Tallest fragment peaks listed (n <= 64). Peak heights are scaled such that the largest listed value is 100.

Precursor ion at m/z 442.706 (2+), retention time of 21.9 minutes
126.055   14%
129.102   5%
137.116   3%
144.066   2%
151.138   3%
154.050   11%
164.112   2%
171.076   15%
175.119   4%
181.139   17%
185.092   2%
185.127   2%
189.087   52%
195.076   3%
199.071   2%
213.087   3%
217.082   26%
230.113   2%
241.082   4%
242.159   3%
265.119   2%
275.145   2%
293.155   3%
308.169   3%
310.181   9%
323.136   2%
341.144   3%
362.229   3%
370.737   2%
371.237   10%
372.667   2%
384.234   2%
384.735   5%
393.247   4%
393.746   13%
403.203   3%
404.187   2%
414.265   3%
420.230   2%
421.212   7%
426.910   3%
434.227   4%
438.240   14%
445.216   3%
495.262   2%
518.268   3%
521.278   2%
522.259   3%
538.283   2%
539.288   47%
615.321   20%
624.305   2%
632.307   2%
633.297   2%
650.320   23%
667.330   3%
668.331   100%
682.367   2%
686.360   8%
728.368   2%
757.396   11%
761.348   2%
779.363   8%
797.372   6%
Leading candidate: SEETQER(+6)
P(correct): 0.99
Competing matches: -
PTMs: a heavy SILAC label on R7 | Elemental formula: C27[13C]6H55N11O17 | Theoretical neutral mass: 883.3979 Da | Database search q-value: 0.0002 | Taxon: Homo sapiens | Observed mass: 883.397 Da | Stretches of unproven order: none
Ions assigned: 164.11 = y1-NH3 | 181.14 = y1 | 189.09 = a2 | 199.07 = b2-H2O | 217.08 = b2 | 230.11 = internal TQ | 293.16 = y2-NH3 | 310.18 = y2 | 420.23 = y3-H2O | 421.21 = y3-NH3 | 438.24 = y3 | 521.28 = y4-H2O | 522.26 = y4-NH3 | 539.29 = y4 | 650.32 = y5-H2O | 668.33 = y5 | 779.36 = y6-H2O | 797.37 = y6

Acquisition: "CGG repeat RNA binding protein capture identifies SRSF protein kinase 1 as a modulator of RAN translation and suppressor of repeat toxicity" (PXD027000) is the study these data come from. The specimen is from Homo sapiens. The peptides result from digestion with trypsin. For these measurements the instrument was Orbitrap Fusion and fragmentation was done by HCD.